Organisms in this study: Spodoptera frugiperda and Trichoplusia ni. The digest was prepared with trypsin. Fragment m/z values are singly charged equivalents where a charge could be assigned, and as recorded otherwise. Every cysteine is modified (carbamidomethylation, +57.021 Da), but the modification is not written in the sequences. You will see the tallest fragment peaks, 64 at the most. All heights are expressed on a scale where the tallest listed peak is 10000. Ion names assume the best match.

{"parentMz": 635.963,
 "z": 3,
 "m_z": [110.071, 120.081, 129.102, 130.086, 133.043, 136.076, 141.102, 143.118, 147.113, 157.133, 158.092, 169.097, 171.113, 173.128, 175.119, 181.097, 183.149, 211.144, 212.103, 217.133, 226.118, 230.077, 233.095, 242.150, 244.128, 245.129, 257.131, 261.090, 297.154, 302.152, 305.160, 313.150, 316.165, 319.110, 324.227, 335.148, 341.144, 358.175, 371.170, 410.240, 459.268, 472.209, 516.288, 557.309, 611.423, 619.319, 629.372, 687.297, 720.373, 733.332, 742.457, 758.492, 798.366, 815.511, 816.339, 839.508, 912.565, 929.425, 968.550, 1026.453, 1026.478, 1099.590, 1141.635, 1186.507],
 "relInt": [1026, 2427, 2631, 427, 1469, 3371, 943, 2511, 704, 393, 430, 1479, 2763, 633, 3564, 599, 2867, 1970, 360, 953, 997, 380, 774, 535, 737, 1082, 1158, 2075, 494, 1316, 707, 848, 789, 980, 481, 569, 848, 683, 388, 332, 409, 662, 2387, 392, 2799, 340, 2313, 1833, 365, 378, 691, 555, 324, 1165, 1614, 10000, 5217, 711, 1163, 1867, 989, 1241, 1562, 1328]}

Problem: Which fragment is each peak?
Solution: {"110.071": "imm H", "120.081": "imm F", "133.043": "imm C(cam)", "136.076": "imm Y", "158.092": "y1-NH3", "175.119": "y1", "217.133": "a2", "242.150": "internal ALG", "245.129": "b2", "316.165": "b3", "335.148": "y2", "410.240": "internal PALGA", "472.209": "y3", "557.309": "b6", "687.297": "y5", "720.373": "b7", "816.339": "y6", "929.425": "y7", "1026.478": "y8", "1186.507": "y9"}

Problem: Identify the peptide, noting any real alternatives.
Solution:
  FPALGAYCPLESQHCR (99%)

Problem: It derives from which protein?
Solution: S-adenosylmethionine decarboxylase proenzyme (LOC118271757, A0A9R0ELV4, Spodoptera frugiperda), residues 319 to 334.

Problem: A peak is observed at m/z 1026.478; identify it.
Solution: The signal at m/z 1026.478 corresponds to y8, namely the last 8 residues (PLESQHCR), charge 1+.